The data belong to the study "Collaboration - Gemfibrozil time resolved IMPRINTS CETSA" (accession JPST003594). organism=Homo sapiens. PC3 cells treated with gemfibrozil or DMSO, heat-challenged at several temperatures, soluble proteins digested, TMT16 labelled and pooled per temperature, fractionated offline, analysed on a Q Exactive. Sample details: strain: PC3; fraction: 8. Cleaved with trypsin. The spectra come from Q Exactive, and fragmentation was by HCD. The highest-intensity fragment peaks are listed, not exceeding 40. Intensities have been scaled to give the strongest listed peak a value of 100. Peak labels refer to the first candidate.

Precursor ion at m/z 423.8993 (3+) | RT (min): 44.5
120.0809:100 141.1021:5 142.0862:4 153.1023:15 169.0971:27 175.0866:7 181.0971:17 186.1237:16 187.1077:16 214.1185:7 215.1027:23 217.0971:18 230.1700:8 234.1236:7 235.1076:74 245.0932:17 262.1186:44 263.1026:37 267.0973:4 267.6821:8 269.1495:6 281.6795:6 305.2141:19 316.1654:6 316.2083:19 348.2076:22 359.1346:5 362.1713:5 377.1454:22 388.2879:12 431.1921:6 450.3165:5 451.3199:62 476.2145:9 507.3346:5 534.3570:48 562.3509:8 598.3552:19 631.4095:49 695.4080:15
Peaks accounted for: 120.0809: imm. F, 187.1077: a2, 215.1027: b2, 305.2141: intact tag, 316.2083: y3-CH4SO^2, 348.2076: y3^2, 362.1713: b3, 377.1454: int DFN, 451.3199: y1, 476.2145: b4, 534.3570: y2-CH4SO, 598.3552: y2, 631.4095: y3-CH4SO, 695.4080: y3
ID: VDFNVPM[+15.9949]K[+304.2071], probability 99%
Chemical formula: C51[13C]7H93N11[15N]2O16S
Precursor error: +0.1 ppm
Explained intensity: 54%
Observed mass: 1268.676 Da
Order not fixed by the main ion series: V1-D2